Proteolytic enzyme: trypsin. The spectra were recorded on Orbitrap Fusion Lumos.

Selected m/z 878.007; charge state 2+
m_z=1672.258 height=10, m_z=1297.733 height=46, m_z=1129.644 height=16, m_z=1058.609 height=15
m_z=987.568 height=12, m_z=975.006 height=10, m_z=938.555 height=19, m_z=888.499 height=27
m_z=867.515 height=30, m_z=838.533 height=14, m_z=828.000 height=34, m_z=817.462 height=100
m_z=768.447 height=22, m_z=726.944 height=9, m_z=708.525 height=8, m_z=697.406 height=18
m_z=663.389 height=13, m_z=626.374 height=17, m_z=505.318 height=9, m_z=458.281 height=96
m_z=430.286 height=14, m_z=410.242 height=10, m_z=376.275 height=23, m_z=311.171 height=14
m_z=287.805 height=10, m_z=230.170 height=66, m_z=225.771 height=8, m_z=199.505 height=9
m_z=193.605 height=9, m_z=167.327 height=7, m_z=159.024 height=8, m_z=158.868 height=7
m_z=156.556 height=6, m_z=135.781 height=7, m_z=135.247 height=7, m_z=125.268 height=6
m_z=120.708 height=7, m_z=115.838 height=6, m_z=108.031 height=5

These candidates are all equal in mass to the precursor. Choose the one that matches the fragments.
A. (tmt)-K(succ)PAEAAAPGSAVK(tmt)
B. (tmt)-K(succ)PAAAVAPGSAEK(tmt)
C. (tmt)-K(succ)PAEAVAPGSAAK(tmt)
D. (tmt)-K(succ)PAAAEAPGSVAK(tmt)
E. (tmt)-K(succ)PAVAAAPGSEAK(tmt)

B, which is (tmt)-K(succ)PAAAVAPGSAEK(tmt). Count the b and y ions that match: 5 for A, 15 for B, 5 for C, 9 for D and 10 for E.

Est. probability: 90%
Identified fragments: whole tag = 230.170, internal PAAA = 311.171, y1 = 376.275, internal PAAAV = 410.242, a1 = 430.286, b1 = 458.281, y2 = 505.318, b3 = 626.374, y4 = 663.389, b4 = 697.406, b5 = 768.447, y6 = 817.462, b6 = 867.515, y7 = 888.499, b7 = 938.555, y8 = 987.568, y9 = 1058.609, y10 = 1129.644, y12 = 1297.733